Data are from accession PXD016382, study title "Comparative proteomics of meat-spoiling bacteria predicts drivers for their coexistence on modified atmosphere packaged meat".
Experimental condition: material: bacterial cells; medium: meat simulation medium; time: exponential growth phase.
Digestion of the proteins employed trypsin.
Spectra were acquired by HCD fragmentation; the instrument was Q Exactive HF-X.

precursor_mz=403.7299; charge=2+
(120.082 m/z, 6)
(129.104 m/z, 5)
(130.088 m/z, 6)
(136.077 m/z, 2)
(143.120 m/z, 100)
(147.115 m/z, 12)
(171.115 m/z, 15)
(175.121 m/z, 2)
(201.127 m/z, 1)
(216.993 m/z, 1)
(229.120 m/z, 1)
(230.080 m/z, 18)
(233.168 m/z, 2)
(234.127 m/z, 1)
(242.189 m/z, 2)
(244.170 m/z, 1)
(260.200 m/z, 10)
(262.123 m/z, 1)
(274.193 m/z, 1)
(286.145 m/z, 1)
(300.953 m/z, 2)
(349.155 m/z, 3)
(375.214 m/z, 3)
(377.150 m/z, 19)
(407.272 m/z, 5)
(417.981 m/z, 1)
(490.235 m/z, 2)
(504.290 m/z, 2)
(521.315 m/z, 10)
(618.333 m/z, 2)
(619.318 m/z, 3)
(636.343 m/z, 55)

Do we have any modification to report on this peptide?
No, none to report.

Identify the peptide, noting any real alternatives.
{"GLDNFLK": "99%"}

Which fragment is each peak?
120.082 immonium F; 129.104 y1-H2O; 130.088 y1-NH3; 143.120 a2; 147.115 y1; 171.115 b2; 201.127 int(LD-CO); 229.120 int(LD); 230.080 int(DN); 234.127 int(NF-CO); 242.189 y2-H2O; 260.200 y2; 262.123 int(NF); 286.145 b3; 375.214 y6++; 377.150 int(DNF); 407.272 y3; 490.235 int(LDNF); 504.290 y4-NH3; 521.315 y4; 618.333 y5-H2O; 619.318 y5-NH3; 636.343 y5

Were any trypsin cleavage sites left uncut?
No site was missed.

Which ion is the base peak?
Identity of m/z 143.120: a2 - the first 2 residues (GL), charge 1+, minus CO.